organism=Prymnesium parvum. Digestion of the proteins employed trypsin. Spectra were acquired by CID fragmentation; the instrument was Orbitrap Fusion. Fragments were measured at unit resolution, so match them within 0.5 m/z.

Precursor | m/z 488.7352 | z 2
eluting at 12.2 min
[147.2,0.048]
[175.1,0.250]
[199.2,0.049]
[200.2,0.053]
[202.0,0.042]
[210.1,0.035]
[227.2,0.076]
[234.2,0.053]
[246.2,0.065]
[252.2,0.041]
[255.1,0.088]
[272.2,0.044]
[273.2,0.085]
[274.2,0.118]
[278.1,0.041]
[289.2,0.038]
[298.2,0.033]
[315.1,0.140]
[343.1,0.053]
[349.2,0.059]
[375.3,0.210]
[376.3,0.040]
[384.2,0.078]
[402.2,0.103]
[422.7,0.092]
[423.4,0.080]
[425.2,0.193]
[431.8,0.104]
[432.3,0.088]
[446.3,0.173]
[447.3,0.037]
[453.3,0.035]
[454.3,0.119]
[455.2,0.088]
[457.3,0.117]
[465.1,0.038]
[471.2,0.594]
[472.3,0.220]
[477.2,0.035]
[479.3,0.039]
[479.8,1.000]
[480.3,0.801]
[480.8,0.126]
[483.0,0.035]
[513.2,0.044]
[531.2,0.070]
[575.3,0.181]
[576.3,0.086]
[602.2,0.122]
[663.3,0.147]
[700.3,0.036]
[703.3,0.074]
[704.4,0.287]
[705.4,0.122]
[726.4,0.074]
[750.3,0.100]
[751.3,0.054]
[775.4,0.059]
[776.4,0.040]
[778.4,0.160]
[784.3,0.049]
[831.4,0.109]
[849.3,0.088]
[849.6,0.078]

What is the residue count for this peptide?
It contains 10 residues.

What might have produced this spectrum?
GGSAEEATVR
Assignment confidence: 0.99
Not ruled out: none

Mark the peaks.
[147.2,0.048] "?"
[175.1,0.250] "y1"
[199.2,0.049] "?"
[200.2,0.053] "?"
[202.0,0.042] "b3"
[210.1,0.035] "?"
[227.2,0.076] "?"
[234.2,0.053] "?"
[246.2,0.065] "?"
[252.2,0.041] "?"
[255.1,0.088] "b4-H2O"
[272.2,0.044] "?"
[273.2,0.085] "b4"
[274.2,0.118] "y2"
[278.1,0.041] "?"
[289.2,0.038] "?"
[298.2,0.033] "?"
[315.1,0.140] "?"
[343.1,0.053] "?"
[349.2,0.059] "?"
[375.3,0.210] "y3"
[376.3,0.040] "y3 M+1"
[384.2,0.078] "b5-H2O"
[402.2,0.103] "b5"
[422.7,0.092] "?"
[423.4,0.080] "?"
[425.2,0.193] "?"
[431.8,0.104] "y8++"
[432.3,0.088] "?"
[446.3,0.173] "y4"
[447.3,0.037] "y4 M+1"
[453.3,0.035] "?"
[454.3,0.119] "?"
[455.2,0.088] "?"
[457.3,0.117] "?"
[465.1,0.038] "?"
[471.2,0.594] "?"
[472.3,0.220] "?"
[477.2,0.035] "?"
[479.3,0.039] "?"
[479.8,1.000] "p-H2O++"
[480.3,0.801] "?"
[480.8,0.126] "?"
[483.0,0.035] "?"
[513.2,0.044] "b6-H2O"
[531.2,0.070] "b6"
[575.3,0.181] "y5"
[576.3,0.086] "y5 M+1"
[602.2,0.122] "b7"
[663.3,0.147] "?"
[700.3,0.036] "?"
[703.3,0.074] "b8"
[704.4,0.287] "y6"
[705.4,0.122] "y6 M+1"
[726.4,0.074] "?"
[750.3,0.100] "?"
[751.3,0.054] "?"
[775.4,0.059] "y7"
[776.4,0.040] "?"
[778.4,0.160] "?"
[784.3,0.049] "b9-H2O"
[831.4,0.109] "?"
[849.3,0.088] "?"
[849.6,0.078] "?"